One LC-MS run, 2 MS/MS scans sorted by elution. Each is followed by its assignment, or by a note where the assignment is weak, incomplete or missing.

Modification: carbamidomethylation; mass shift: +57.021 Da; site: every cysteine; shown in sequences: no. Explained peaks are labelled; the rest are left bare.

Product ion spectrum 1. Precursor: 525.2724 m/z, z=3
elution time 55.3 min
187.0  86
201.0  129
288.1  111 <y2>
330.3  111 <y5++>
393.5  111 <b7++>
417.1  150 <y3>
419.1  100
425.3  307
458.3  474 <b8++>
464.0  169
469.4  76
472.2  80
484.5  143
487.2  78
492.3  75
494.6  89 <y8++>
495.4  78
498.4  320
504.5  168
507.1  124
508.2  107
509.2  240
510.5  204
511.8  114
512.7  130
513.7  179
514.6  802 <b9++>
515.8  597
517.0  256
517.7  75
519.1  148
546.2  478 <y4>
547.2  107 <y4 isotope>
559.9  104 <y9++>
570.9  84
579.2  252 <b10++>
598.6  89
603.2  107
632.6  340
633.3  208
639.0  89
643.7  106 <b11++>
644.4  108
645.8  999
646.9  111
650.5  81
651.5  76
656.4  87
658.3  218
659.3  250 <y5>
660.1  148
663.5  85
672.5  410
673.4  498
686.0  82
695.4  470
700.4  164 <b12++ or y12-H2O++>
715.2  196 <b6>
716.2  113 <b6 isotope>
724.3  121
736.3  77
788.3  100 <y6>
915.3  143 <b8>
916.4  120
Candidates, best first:
* RAN[Deamidated]LMQAEIEELR 65%
* RANLMQ[Deamidated]AEIEELR 30%
The doubt is over which residue is modified.

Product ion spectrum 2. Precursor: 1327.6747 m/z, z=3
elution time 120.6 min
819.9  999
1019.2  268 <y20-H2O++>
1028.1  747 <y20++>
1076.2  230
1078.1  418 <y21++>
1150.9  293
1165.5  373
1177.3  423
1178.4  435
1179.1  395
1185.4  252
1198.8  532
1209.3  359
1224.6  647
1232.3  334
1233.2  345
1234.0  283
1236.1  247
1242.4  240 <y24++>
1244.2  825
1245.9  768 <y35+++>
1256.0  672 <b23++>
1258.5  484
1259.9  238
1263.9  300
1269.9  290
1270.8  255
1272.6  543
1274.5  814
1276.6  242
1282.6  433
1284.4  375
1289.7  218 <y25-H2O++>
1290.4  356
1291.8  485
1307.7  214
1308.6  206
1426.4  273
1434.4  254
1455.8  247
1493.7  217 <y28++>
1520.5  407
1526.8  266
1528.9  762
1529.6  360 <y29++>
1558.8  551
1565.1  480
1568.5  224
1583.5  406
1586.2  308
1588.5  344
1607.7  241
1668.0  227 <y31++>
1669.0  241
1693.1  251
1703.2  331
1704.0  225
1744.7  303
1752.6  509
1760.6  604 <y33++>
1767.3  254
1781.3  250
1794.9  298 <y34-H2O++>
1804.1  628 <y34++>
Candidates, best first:
* VFQSNANYAENFIQ[Deamidated]SIVSTVEPALRQEATLVVGGDGR 35%
* VFQSNANYAEN[Deamidated]FIQSIVSTVEPALRQEATLVVGGDGR 10%
* VFQSNAN[Deamidated]YAENFIQSIVSTVEPALRQEATLVVGGDGR 5%
The doubt is over which residue is modified.

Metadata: The digesting enzyme was trypsin. How were the ions fragmented? By CID. Fragment tolerance: 0.5 m/z.